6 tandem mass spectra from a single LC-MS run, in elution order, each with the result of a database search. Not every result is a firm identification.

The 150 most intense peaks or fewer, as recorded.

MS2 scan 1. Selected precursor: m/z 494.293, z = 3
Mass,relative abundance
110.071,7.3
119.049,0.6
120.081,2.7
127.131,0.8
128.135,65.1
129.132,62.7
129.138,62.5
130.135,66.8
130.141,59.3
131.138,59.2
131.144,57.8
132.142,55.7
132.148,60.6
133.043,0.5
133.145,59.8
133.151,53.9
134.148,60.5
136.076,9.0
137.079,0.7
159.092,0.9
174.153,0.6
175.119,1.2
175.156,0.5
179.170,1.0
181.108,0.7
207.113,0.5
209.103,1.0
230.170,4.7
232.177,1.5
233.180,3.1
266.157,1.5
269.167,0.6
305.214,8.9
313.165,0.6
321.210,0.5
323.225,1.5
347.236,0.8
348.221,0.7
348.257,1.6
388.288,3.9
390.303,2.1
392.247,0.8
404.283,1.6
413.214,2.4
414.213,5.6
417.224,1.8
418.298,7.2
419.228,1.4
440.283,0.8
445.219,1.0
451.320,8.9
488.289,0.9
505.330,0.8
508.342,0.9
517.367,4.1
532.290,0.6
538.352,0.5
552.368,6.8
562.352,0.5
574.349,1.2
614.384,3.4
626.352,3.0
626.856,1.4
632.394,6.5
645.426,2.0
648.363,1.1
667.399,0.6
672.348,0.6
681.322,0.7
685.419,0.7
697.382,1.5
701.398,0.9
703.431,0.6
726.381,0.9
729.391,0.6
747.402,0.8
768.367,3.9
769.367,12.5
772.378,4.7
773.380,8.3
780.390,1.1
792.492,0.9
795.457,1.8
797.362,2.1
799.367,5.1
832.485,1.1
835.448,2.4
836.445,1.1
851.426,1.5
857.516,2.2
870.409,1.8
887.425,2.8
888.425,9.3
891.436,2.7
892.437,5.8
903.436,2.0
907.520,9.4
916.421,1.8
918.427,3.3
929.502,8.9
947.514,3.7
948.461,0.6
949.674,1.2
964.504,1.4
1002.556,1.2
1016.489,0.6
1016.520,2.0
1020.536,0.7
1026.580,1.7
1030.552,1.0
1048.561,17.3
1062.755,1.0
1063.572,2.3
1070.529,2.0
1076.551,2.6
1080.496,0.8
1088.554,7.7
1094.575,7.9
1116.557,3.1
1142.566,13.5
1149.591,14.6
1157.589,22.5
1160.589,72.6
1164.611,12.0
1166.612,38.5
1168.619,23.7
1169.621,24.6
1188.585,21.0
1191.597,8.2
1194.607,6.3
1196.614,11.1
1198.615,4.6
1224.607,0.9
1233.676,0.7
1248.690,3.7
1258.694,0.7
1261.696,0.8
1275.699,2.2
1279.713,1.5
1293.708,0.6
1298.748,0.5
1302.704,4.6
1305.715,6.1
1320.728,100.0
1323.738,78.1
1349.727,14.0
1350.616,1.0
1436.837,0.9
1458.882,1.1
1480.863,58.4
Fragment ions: 451.320 = y1 +K[+304.2071], 552.368 = y2 +T, 964.504 = y5 +QFD[+21.9819], 1063.572 = y6 +V, 532.290 = y6++, 418.298 = b1 +[+304.2071]-L, 517.367 = b2 +V, 645.426 = b3 +Q, 792.492 = b4 +F, 929.502 = b5 +D[+21.9819], 1030.552 = b6 +T, 672.348 = y3-NH3, 390.303 = a1, 1002.556 = a6, 488.289 = prec-H2O+++, 1480.863 = prec, 120.081 = immonium F, 305.214 = intact tag, 127.131 = reporter, 128.135 = reporter, 129.132 = reporter, 129.138 = reporter, 130.135 = reporter, 130.141 = reporter, 131.138 = reporter, 131.144 = reporter, 132.142 = reporter, 132.148 = reporter, 133.145 = reporter, 133.151 = reporter, 134.148 = reporter
Suggested sequence: [+304.2071]-LVQFDTK[+304.2071], carrying a sodium ion in place of a proton (+21.982 Da) at an undetermined site
Estimated confidence: uncertain
Also possible: nothing close

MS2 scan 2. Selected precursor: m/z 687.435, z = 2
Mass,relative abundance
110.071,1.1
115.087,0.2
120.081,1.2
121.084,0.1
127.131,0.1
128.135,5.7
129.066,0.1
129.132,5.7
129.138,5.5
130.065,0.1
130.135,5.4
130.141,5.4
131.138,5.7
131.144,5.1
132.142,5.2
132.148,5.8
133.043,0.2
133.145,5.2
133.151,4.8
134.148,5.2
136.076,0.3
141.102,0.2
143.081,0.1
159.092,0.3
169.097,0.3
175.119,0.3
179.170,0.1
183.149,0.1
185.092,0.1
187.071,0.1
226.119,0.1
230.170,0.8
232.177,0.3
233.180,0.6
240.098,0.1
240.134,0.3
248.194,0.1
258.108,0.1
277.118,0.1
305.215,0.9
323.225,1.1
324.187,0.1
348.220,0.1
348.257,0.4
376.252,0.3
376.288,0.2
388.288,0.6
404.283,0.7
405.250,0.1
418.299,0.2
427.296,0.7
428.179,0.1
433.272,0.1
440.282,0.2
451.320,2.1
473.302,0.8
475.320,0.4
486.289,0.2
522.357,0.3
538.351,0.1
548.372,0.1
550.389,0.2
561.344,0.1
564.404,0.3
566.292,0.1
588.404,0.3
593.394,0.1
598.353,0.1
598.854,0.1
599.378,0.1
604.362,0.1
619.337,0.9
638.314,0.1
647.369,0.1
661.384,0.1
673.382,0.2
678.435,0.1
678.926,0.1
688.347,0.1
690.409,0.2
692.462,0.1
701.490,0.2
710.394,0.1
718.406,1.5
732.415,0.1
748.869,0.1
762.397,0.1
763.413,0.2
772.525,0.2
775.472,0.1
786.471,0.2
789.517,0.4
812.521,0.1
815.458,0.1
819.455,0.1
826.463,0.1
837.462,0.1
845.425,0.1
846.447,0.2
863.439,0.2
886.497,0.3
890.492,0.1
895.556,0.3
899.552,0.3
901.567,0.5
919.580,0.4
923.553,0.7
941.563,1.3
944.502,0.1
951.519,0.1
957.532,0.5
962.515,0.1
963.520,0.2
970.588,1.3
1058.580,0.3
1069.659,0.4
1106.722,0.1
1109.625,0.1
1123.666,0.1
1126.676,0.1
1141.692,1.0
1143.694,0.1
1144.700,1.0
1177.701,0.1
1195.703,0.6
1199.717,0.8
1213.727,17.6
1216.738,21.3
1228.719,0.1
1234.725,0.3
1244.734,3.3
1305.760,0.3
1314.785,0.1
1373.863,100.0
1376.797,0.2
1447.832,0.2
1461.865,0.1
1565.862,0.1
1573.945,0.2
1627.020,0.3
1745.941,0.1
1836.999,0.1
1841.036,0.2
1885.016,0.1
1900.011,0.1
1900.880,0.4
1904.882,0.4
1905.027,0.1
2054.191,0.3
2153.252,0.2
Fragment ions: 451.320 = y1 +K[+304.2071], 673.382 = y3 +AE[+21.9819], 786.471 = y4 +L, 899.552 = y5 +I, 970.588 = y6 +A, 404.283 = b1 +[+304.2071]-V, 475.320 = b2 +A, 588.404 = b3 +I, 701.490 = b4 +L, 772.525 = b5 +A, 923.553 = b6 +E[+21.9819], 376.288 = a1, 895.556 = a6, 678.435 = prec-H2O++, 678.926 = prec-NH3++, 1373.863 = prec, 305.215 = intact tag, 127.131 = reporter, 128.135 = reporter, 129.132 = reporter, 129.138 = reporter, 130.135 = reporter, 130.141 = reporter, 131.138 = reporter, 131.144 = reporter, 132.142 = reporter, 132.148 = reporter, 133.145 = reporter, 133.151 = reporter, 134.148 = reporter
Suggested sequence: [+304.2071]-VAILAEK[+304.2071] plus a sodium ion in place of a proton (+21.982 Da), site not determined
Estimated confidence: uncertain
Also possible: nothing close

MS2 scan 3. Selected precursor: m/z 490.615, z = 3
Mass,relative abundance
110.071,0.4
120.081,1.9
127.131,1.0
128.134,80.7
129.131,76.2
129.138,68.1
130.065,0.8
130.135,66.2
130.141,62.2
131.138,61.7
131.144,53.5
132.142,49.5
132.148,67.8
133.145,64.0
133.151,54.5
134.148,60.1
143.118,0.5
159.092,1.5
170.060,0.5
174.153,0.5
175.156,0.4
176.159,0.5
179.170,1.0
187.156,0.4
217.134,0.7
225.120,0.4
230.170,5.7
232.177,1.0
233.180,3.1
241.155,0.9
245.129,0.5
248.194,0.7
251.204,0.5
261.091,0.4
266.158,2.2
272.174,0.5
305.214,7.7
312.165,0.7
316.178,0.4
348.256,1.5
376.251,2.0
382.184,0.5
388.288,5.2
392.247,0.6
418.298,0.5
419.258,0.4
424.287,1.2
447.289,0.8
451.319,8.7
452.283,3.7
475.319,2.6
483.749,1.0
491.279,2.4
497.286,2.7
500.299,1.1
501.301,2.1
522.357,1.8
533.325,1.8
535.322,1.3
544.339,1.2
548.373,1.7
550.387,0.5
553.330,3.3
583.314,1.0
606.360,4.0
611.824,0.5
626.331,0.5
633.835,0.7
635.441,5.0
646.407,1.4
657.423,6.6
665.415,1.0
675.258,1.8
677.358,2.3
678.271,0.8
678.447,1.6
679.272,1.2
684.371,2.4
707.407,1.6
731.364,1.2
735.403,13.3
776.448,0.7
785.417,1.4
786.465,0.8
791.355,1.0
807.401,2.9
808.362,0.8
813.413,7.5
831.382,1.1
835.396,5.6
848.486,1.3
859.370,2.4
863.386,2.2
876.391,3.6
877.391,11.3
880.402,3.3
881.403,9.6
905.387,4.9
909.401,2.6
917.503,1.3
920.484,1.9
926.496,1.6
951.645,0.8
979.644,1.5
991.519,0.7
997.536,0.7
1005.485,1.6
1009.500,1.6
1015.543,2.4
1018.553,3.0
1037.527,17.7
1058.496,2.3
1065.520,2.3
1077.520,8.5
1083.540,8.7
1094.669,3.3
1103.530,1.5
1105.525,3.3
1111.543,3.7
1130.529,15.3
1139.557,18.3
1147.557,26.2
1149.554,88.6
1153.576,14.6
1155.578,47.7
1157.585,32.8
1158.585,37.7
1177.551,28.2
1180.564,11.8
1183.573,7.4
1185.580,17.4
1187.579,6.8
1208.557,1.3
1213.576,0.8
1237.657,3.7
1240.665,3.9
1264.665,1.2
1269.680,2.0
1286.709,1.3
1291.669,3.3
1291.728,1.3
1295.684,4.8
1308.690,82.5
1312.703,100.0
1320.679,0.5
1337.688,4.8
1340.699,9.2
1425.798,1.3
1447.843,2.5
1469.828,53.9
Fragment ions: 451.319 = y1 +K[+304.2071], 522.357 = y2 +A, 635.441 = y3 +L, 786.465 = y4 +E[+21.9819], 917.503 = y5 +M, 1018.553 = y6 +T, 452.283 = b1 +[+304.2071]-F, 553.330 = b2 +T, 684.371 = b3 +M, 835.396 = b4 +E[+21.9819], 535.322 = b2-H2O, 424.287 = a1, 807.401 = a4, 1469.828 = prec, 120.081 = immonium F, 305.214 = intact tag, 127.131 = reporter, 128.134 = reporter, 129.131 = reporter, 129.138 = reporter, 130.135 = reporter, 130.141 = reporter, 131.138 = reporter, 131.144 = reporter, 132.142 = reporter, 132.148 = reporter, 133.145 = reporter, 133.151 = reporter, 134.148 = reporter
Suggested sequence: [+304.2071]-FTMELAK[+304.2071] plus a sodium ion in place of a proton (+21.982 Da), site not determined
Estimated confidence: uncertain
Also possible: nothing close

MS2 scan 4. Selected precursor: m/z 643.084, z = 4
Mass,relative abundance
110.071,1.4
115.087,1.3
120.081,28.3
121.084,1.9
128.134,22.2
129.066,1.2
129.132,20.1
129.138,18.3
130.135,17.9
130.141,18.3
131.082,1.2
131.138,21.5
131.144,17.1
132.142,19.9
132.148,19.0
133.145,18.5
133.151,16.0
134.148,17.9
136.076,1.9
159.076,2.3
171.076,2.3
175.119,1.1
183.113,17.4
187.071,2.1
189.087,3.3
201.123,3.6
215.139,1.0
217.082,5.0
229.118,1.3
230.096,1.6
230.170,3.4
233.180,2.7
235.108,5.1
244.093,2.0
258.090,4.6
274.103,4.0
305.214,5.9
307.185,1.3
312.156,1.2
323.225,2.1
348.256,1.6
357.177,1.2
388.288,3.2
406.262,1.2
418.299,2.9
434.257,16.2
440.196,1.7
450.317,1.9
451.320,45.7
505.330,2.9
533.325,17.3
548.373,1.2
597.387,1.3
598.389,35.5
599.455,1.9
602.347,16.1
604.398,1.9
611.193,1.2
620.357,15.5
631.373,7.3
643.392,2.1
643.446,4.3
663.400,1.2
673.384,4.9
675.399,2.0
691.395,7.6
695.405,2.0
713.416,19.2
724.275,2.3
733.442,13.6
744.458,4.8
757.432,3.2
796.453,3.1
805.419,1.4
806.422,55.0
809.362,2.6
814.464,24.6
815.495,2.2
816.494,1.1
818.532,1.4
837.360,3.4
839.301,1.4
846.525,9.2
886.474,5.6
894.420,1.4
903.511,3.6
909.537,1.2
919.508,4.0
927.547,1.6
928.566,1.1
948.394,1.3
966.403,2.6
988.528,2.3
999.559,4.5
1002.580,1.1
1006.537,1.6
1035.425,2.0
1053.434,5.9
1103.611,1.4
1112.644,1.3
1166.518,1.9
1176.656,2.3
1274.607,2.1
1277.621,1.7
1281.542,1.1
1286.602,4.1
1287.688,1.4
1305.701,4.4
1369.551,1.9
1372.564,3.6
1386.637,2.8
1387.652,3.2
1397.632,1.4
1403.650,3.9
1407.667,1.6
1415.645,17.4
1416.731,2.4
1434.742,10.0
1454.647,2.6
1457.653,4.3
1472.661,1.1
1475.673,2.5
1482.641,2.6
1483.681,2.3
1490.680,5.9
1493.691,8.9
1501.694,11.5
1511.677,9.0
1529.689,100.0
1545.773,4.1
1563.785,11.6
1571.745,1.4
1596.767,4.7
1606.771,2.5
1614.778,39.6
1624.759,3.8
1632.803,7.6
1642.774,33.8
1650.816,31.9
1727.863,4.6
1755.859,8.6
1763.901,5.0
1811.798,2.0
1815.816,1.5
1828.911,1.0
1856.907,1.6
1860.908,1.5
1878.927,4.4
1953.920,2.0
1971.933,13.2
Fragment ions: 451.320 = y1 +K[+304.2071], 598.389 = y2 +F, 713.416 = y3 +D, 814.464 = y4 +T, 927.547 = y5 +L, 1563.785 = y10, 1650.816 = y11 +S, 1763.901 = y12 +L, 1878.927 = y13 +D, 434.257 = b1 +[+304.2071]-E, 533.325 = b2 +V, 620.357 = b3 +S, 691.395 = b4 +A, 806.422 = b5 +D, 919.508 = b6 +L, 1006.537 = b7 +S, 1286.602 = b9 +E[+21.9819]E, 1415.645 = b10 +E, 1529.689 = b11 +N, 1642.774 = b12 +L, 1755.859 = b13 +L, 1856.907 = b14 +T, 1971.933 = b15 +D, 695.405 = y3-H2O, 796.453 = y4-H2O, 909.537 = y5-H2O, 1545.773 = y10-H2O, 1632.803 = y11-H2O, 1860.908 = y13-H2O, 602.347 = b3-H2O, 673.384 = b4-H2O, 988.528 = b7-H2O, 1397.632 = b10-H2O, 1511.677 = b11-H2O, 1624.759 = b12-H2O, 1953.920 = b15-H2O, 406.262 = a1, 505.330 = a2, 663.400 = a4, 1387.652 = a10, 1501.694 = a11, 1614.778 = a12, 1727.863 = a13, 1828.911 = a14, 131.082 = internal-SA-CO, 159.076 = internal-SA, 183.113 = internal-LS-H2O, 187.071 = internal-AD, 189.087 = internal-TD-CO, 201.123 = internal-LS, 215.139 = internal-LT, 217.082 = internal-TD, 229.118 = internal-DL, 244.093 = internal-EN, 274.103 = internal-SAD, 357.177 = internal-ENL, 120.081 = immonium F, 305.214 = intact tag, 128.134 = reporter, 129.132 = reporter, 129.138 = reporter, 130.135 = reporter, 130.141 = reporter, 131.138 = reporter, 131.144 = reporter, 132.142 = reporter, 132.148 = reporter, 133.145 = reporter, 133.151 = reporter, 134.148 = reporter, 121.084 = immonium F isotope
Suggested sequence: [+304.2071]-EVSADLSEEENLLTDFK[+304.2071] with a sodium ion in place of a proton (+21.982 Da) (unlocalised)
Estimated confidence: probable
Also possible: nothing close

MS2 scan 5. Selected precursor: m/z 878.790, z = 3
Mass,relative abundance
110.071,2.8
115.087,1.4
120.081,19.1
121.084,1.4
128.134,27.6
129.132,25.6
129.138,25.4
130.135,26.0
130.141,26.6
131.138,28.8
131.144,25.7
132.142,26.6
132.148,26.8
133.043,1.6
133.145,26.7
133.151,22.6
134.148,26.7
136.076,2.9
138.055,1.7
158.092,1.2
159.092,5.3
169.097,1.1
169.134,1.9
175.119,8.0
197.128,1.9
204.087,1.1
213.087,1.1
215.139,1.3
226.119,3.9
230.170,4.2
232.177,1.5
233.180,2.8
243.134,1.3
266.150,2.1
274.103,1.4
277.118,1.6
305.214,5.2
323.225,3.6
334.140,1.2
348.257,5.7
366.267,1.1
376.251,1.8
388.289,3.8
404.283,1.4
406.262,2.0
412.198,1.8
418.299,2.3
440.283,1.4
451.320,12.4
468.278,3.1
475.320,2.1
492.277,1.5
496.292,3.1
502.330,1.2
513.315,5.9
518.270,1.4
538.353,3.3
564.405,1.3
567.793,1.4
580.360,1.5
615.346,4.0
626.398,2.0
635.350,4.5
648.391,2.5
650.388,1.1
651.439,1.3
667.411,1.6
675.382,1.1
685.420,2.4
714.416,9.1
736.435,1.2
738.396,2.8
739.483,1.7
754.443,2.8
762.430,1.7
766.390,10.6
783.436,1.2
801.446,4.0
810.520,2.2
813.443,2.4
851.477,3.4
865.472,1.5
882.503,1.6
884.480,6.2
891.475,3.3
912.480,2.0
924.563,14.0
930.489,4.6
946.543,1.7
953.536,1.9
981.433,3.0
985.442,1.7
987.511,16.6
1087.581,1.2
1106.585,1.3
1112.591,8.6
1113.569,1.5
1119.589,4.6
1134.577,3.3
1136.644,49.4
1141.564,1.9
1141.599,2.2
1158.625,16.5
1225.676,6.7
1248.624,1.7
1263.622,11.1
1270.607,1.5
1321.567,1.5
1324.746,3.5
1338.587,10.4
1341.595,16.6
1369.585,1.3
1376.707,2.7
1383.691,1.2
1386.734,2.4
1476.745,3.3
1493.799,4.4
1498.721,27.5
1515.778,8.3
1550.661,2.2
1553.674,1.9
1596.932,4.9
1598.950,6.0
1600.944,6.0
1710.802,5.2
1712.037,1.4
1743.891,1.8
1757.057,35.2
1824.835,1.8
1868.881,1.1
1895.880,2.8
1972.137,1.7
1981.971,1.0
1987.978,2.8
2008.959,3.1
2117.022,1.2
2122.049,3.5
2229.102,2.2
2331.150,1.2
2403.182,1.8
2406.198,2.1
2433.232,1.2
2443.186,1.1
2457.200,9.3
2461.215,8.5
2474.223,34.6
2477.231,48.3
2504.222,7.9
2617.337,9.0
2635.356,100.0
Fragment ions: no ion series assigned
Suggested sequence: not identified

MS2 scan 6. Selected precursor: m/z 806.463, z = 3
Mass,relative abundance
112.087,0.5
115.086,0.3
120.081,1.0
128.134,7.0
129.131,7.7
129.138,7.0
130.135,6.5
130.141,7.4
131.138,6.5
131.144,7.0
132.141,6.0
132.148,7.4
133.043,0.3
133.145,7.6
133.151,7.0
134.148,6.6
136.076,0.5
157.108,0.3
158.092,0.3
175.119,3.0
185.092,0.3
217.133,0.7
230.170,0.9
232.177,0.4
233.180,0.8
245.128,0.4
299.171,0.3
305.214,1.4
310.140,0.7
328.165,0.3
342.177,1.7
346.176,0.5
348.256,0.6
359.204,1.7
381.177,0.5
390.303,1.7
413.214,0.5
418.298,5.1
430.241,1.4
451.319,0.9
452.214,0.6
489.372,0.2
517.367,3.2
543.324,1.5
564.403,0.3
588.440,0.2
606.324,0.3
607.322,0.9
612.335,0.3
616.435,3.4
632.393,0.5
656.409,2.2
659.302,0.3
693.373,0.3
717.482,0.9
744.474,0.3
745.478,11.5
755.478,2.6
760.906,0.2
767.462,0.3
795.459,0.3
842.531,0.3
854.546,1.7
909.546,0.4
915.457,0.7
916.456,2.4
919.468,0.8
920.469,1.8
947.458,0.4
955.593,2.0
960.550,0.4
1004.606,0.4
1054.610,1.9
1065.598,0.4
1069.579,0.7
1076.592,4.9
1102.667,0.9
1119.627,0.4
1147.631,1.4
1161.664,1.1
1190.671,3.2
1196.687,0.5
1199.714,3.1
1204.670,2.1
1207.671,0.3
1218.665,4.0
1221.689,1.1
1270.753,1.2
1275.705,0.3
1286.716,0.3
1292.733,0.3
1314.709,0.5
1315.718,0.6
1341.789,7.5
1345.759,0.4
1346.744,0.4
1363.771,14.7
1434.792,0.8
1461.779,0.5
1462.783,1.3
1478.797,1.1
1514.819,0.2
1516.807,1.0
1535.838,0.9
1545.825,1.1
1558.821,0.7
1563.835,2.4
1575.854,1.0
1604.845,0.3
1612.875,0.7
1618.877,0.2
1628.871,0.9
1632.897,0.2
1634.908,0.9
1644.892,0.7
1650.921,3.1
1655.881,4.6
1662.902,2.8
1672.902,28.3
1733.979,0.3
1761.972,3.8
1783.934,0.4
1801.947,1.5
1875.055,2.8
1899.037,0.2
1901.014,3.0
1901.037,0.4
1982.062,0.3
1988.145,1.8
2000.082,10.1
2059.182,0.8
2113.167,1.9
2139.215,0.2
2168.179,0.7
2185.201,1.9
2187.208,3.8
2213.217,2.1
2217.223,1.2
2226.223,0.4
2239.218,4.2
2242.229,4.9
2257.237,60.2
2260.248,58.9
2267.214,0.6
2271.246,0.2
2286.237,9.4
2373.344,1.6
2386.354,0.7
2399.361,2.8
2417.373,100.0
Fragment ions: 175.119 = y1 +R, 359.204 = y3 +PS, 430.241 = y4 +A, 543.324 = y5 +L, 656.409 = y6 +L, 755.478 = y7 +V, 854.546 = y8 +V, 955.593 = y9 +T, 1102.667 = y10 +F, 1199.714 = y11 +P, 1270.753 = y12 +A, 1341.789 = y13 +A, 1478.797 = y14 +D[+21.9819], 1575.854 = y15 +P, 1672.902 = y16 +P, 1801.947 = y17 +E, 1901.014 = y18 +V, 2000.082 = y19 +V, 418.298 = b1 +[+304.2071]-I, 517.367 = b2 +V, 616.435 = b3 +V, 745.478 = b4 +E, 842.531 = b5 +P, 1076.592 = b7 +PD[+21.9819], 1147.631 = b8 +A, 1218.665 = b9 +A, 1315.718 = b10 +P, 1462.783 = b11 +F, 1563.835 = b12 +T, 1662.902 = b13 +V, 1761.972 = b14 +V, 1875.055 = b15 +L, 1988.145 = b16 +L, 2059.182 = b17 +A, 157.108 = y1-H2O, 158.092 = y1-NH3, 342.177 = y3-NH3, 413.214 = y4-NH3, 1461.779 = y14-NH3, 1558.821 = y15-NH3, 1655.881 = y16-NH3, 1783.934 = y17-H2O, 1982.062 = y19-H2O, 1545.825 = b12-H2O, 1644.892 = b13-H2O, 390.303 = a1, 489.372 = a2, 588.440 = a3, 717.482 = a4, 1119.627 = a8, 1190.671 = a9, 1434.792 = a11, 1535.838 = a12, 1634.908 = a13, 1733.979 = a14, 2417.373 = prec, 328.165 = internal-PFT-H2O, 346.176 = internal-PFT, 112.087 = immonium R-NH3, 120.081 = immonium F, 305.214 = intact tag, 128.134 = reporter, 129.131 = reporter, 129.138 = reporter, 130.135 = reporter, 130.141 = reporter, 131.138 = reporter, 131.144 = reporter, 132.141 = reporter, 132.148 = reporter, 133.145 = reporter, 133.151 = reporter, 134.148 = reporter
Suggested sequence: [+304.2071]-IVVEPPDAAPFTVVLLAPSR with a sodium ion in place of a proton (+21.982 Da); the site is not settled
Estimated confidence: probable
Also possible: nothing close

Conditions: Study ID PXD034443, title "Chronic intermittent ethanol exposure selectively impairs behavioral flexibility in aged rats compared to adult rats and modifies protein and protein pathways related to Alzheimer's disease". Sample: Rattus norvegicus. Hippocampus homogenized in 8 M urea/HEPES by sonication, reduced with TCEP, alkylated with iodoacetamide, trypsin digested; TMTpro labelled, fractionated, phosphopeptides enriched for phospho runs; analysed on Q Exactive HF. Recorded for this sample: material: hippocampus; time: aged (70 weeks old at start); tmt mix: ethanol gavage and water gavage rats; fraction: 13. The peptides result from digestion with trypsin. Run on Q Exactive HF.